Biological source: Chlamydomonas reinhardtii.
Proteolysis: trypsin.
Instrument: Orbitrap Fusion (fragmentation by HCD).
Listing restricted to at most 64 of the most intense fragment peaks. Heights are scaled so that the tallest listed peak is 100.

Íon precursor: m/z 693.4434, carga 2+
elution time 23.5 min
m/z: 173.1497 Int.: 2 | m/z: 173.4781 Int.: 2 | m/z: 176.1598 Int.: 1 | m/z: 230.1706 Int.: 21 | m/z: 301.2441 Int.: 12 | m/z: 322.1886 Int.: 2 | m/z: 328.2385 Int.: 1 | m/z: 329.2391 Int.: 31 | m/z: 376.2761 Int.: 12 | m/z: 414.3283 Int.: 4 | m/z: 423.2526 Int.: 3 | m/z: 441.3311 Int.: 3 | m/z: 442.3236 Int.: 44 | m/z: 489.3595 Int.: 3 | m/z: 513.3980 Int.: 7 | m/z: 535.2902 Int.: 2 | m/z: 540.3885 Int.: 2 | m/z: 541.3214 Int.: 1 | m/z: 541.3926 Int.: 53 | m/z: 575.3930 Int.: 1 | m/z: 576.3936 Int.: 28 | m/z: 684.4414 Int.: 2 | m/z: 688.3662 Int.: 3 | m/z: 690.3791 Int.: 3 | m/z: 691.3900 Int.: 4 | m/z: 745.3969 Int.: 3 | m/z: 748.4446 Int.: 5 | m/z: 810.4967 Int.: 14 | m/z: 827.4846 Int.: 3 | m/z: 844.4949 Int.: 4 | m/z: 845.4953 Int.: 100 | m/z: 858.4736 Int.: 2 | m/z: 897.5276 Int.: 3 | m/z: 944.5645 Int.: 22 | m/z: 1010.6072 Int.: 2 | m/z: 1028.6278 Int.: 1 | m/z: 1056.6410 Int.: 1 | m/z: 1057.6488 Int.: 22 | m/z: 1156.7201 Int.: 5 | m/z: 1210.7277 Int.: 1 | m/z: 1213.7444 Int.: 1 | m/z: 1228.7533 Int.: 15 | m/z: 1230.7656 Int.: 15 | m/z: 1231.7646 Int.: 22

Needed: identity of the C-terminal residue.
The residue is lysine (K).

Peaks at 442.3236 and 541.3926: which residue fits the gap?
The separation is 99.0690, consistent with valine (V) at residue mass 99.0684.

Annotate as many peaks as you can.
230.1706,cleaved tag
301.2441,a1
329.2391,b1
376.2761,y1
414.3283,a2
423.2526,y6²⁺
442.3236,b2
489.3595,y2
513.3980,a3
541.3926,b3
576.3936,y3
684.4414,precursor-H2O²⁺
748.4446,y5
810.4967,b6
827.4846,y6-H2O
845.4953,y6
897.5276,b7
944.5645,y7
1010.6072,b8
1057.6488,y8

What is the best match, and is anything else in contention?
1. [+229.1629]-VIVPGDSLK[+229.1629] | 99%

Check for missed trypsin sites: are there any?
None present.

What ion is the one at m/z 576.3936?
m/z 576.3936, ion y3, the last 3 residues (SLK), charge 1+.